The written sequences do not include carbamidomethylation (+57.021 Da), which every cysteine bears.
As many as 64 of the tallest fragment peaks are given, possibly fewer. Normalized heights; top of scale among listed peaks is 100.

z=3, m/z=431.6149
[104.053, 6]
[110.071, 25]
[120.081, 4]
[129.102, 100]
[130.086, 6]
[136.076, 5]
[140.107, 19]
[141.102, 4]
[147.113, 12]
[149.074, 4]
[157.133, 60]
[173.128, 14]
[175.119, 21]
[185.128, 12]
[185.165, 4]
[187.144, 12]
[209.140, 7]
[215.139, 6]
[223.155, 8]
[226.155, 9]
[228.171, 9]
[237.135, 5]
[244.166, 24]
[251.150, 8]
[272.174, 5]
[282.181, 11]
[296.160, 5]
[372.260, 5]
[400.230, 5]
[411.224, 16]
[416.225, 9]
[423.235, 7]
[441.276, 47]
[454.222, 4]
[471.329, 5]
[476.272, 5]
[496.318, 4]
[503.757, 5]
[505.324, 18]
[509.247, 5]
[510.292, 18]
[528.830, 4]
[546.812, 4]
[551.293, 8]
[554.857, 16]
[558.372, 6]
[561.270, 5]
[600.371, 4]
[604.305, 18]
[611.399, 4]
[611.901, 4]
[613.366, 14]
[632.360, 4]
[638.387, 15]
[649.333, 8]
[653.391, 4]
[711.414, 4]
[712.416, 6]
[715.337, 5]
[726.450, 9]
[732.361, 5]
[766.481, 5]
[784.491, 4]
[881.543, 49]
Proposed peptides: {"ALVKPK[Propionyl]EVKPK": "90%"}
Modifications: propionylation on K6
Mass error: +0.1 ppm
Cleavages seen: 10 of 10
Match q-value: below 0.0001
Protein: Large ribosomal subunit protein eL29 (RPL29, P47914)
Observed mass: 1291.823 Da
Peaks accounted for: 129.102 y1-H2O, 130.086 y1-NH3, 147.113 y1, 157.133 a2, 185.128 b2, 226.155 y2-H2O, 244.166 y2, 372.260 y3, 411.224 internal-PK[Propionyl]E, 441.276 y7++, 471.329 y4, 496.318 y8-H2O++, 505.324 y8++, 510.292 internal-PK[Propionyl]EV, 554.857 y9++, 600.371 y5, 611.399 y10++, 611.901 y10++ isotope, 638.387 internal-PK[Propionyl]EVK, 766.481 y6-H2O, 784.491 y6, 881.543 y7

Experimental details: Species listed for the study: Escherichia coli and Homo sapiens. Sample details: strain: A549; material: cells; treatment: no fixation; dose: 1 mM labeling reagent; time: 30 min labeling; medium: Ham's F-12K with 10% FBS. Proteolysis was carried out with trypsin. Acquired on Orbitrap Eclipse with HCD.